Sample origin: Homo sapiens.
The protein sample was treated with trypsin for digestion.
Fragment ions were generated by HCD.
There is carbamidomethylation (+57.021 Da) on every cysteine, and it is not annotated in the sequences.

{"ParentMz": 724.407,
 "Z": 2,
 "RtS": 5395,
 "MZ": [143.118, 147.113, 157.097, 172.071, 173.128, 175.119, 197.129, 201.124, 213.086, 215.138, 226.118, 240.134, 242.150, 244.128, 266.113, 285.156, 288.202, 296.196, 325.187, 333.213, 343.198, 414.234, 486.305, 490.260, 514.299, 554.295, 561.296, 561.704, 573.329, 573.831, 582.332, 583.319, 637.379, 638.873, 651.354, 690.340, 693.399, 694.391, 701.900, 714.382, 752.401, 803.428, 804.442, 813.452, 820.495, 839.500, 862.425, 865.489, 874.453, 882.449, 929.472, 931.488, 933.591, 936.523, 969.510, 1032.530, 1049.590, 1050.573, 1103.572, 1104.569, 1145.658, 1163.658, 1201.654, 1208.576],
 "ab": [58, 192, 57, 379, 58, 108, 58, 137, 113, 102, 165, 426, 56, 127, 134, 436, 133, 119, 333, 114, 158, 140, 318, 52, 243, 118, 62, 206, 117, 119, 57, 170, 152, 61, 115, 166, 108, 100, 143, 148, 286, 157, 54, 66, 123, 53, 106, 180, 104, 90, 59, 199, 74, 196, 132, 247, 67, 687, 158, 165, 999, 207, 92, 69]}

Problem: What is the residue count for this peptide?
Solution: 12 residues in total.

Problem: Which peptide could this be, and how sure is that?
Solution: {"(carb)-QLLNAITHPEIR": 0.99}

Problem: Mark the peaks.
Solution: 172.071: b1, 175.119: y1, 197.129: IT-H2O internal, 215.138: IT internal, 285.156: b2, 288.202: y2, 514.299: y4, 573.329: y10-H2O++, 573.831: y10-H2O++ M+1, 582.332: y10++, 583.319: b5, 638.873: y11++, 651.354: y5, 752.401: y6, 865.489: y7, 936.523: y8, 1050.573: y9, 1145.658: y10-H2O, 1163.658: y10